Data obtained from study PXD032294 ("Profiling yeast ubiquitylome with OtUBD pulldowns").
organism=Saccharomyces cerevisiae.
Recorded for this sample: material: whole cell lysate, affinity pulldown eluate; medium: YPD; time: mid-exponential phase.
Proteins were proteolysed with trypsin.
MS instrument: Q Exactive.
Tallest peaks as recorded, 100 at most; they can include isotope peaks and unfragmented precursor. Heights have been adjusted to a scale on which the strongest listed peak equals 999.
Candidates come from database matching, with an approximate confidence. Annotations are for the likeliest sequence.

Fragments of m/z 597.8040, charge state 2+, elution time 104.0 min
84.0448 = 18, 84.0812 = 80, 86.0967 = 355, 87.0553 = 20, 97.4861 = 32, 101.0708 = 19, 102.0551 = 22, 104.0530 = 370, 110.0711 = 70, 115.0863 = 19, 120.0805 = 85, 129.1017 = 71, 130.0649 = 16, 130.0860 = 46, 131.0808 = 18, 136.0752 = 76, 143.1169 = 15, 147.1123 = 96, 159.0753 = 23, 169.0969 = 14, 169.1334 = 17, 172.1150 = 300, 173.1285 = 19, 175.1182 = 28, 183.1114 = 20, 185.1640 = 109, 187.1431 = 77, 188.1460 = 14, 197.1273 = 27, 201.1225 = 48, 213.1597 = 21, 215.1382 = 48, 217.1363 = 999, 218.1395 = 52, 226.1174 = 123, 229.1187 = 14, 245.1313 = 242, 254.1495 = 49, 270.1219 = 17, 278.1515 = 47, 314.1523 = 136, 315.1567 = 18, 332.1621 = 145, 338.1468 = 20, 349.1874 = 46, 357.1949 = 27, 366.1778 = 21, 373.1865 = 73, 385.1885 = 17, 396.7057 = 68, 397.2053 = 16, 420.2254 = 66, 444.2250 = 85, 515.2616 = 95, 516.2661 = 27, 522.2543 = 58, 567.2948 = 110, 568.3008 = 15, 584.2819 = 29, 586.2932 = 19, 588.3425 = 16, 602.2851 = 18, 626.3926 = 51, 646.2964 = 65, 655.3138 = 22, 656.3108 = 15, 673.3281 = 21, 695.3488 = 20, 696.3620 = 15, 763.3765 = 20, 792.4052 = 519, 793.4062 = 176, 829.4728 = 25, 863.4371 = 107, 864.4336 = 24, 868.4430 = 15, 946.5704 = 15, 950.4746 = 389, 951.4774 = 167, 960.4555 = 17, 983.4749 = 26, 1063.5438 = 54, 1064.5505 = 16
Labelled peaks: y1 (147.1123); y2 (278.1515); y3 (349.1874); y4 (420.2254); y5 (567.2948); y6 (695.3488); y7 (792.4052); y7 2+ (396.7057); y8 (863.4371); y9 (950.4746); y10 (1063.5438); b2 (245.1313); b3 (332.1621); y1-H2O (129.1017); y1-NH3 (130.0860); b3-H2O (314.1523); b4-H2O (385.1885); a2 (217.1363); int(SA-CO) (131.0808); int(SA) (159.0753); int(AP) (169.0969); int(LS-CO) (173.1285); int(LS-H2O) (183.1114); int(LS) (201.1225); int(PQ) (226.1174); int(PQF) (373.1865); int(APQF) (444.2250); int(PQFAA) (515.2616); int(PQFAAM) (646.2964); Q-NH3 immonium (84.0448); K-NH3 immonium (84.0812); L/I immonium (86.0967); Q immonium (101.0708); M immonium (104.0530); F immonium (120.0805); a2 isotope (218.1395); b3-H2O isotope (315.1567); y7 2+ isotope (397.2053); int(PQFAA) isotope (516.2661); y5 isotope (568.3008); y7 isotope (793.4062); y8 isotope (864.4336); y9 isotope (951.4774); y10 isotope (1064.5505)
Suggested sequence: MLSAPQFAAMK 0.99
Formula: C53H87N13O14S2
Bond coverage: 10 of 10
Neutral mass: 1193.593 Da
Residues the ladder does not order: none